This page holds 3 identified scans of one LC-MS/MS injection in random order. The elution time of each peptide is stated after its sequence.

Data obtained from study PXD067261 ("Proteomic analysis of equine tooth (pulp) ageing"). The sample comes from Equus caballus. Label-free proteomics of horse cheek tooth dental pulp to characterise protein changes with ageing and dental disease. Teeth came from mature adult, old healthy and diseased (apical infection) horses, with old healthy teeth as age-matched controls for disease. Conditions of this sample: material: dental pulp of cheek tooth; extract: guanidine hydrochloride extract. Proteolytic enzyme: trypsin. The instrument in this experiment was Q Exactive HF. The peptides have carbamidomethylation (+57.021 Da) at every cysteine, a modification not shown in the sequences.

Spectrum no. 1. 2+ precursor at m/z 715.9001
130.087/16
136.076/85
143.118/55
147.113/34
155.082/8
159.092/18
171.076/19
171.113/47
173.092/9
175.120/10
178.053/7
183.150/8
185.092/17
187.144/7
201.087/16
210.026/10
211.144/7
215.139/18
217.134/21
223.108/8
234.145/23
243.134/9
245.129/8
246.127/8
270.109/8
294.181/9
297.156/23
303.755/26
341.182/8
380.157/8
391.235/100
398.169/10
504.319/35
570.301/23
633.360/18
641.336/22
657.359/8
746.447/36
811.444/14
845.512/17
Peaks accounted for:
  147.113 y1 +K
  294.181 y2 +F
  391.235 y3 +P
  504.319 y4 +L
  633.360 y5 +E
  746.447 y6 +I
  845.512 y7 +V
  171.113 b2 +VA
  130.087 y1-NH3
  657.359 y12-H2O^2+
  143.118 a2
  173.092 internal AE-CO
  183.150 internal LP-CO
  201.087 internal AE
  211.144 internal LP
  215.139 internal IE-CO
  217.134 internal PF-CO
  243.134 internal IE
  245.129 internal PF
Interpretation: VAEGTQVIELPFK [99%]
RT (min): 57.2

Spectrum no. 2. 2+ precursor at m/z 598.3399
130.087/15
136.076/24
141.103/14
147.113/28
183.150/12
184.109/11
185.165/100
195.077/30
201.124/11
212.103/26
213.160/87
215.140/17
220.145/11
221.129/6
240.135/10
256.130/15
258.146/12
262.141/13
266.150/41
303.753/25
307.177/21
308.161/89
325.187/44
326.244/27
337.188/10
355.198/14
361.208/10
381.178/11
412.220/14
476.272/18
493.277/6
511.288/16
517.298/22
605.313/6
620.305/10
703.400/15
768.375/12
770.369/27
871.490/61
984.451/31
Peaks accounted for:
  147.113 y1 +K
  262.141 y2 +D
  361.208 y3 +V
  517.298 y5 +GV
  703.400 y7 +SV
  871.490 y9 +PA
  212.103 b2 +NP
  325.187 b3 +L
  493.277 b5 +PA
  130.087 y1-NH3
  195.077 b2-NH3
  307.177 b3-H2O
  308.161 b3-NH3
  184.109 a2
  240.135 internal ASV-H2O
  256.130 internal PAS
  258.146 internal ASV
  355.198 internal PASV
  412.220 internal PASVG
  511.288 internal PASVGV
Interpretation: NPLPASVGVVDK [99%]
Probable co-eluting peptide: VITDYESLEK/2 at m/z 598.81, with b2 213.160, y4 476.272, y5 605.313, y6 768.375, y8 984.451
RT (min): 40.3

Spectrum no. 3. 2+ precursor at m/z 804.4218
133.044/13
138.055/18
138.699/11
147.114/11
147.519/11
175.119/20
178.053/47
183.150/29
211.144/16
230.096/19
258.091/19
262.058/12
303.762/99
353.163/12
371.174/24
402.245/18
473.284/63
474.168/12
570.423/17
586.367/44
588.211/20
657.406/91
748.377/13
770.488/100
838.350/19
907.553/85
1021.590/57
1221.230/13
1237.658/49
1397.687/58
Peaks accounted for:
  175.119 y1 +R
  402.245 y3 +LN
  473.284 y4 +A
  586.367 y5 +L
  657.406 y6 +A
  770.488 y7 +L
  907.553 y8 +H
  1021.590 y9 +N
  1237.658 y11 +SE
  1397.687 y12 +C
  211.144 b2 +LP
  371.174 b3 +C
  838.350 b7
  353.163 b3-H2O
  183.150 a2
  230.096 internal PC-CO
  258.091 internal PC
  474.168 internal PCSE
  588.211 internal PCSEN
  133.044 imm(C(cam))
Interpretation: LPCSENHLALALNR [99%]
RT (min): 47.4